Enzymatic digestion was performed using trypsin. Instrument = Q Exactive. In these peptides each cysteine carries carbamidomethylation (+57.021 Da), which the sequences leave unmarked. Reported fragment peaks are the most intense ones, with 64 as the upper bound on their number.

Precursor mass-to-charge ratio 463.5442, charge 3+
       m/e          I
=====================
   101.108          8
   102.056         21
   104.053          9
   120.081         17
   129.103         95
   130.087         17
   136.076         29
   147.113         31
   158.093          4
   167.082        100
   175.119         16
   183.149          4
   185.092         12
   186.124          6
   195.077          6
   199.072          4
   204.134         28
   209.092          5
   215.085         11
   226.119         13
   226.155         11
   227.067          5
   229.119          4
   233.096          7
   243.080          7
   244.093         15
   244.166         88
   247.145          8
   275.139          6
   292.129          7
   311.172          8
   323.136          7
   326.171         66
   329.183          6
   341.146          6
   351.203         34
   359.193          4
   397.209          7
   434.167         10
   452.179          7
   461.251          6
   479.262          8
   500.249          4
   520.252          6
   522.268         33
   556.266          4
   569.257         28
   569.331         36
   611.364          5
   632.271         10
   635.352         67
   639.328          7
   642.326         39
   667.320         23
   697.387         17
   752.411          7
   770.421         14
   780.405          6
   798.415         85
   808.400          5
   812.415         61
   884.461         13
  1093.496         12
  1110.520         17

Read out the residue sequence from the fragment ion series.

Neutral precursor mass: 1387.611 Da, from m/z 463.5442 at charge 3+.

Stepping through the y ions from the C-terminus, beginning from water plus a proton (19.018):
y1 147.113: +128.095 = K
y2 204.134: +57.021 = G
y3 351.203: +147.069 = F
y4 479.262: +128.059 = Q
y5 642.326: +163.064 = Y
y6 770.421: +128.095 = K
y7 884.461: +114.040 = N
Subtract the last y ion from the whole peptide (MH+): 504.16 = a gap (residues unknown)

These steps get as far as (504.16 Da)NKYQFGK, leaving the gaps open.

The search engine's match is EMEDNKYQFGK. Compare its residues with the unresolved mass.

504.16: EMED, 504.153 by calculation
Whole peptide: calculated 1387.608 Da, measured 1387.611.

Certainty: 99%
Fragment ions: 147.113 (y1), 204.134 (y2), 351.203 (y3), 479.262 (y4), 642.326 (y5), 770.421 (y6), 884.461 (y7), 500.249 (y8^2), 129.103 (y1-18), 130.087 (y1-17), 186.124 (y2-18), 461.251 (y4-18), 1110.520 (y9-18), 243.080 (b2-18), 102.056 (a1), 233.096 (a2), 101.108 (imm. K), 104.053 (imm. M), 120.081 (imm. F), 136.076 (imm. Y)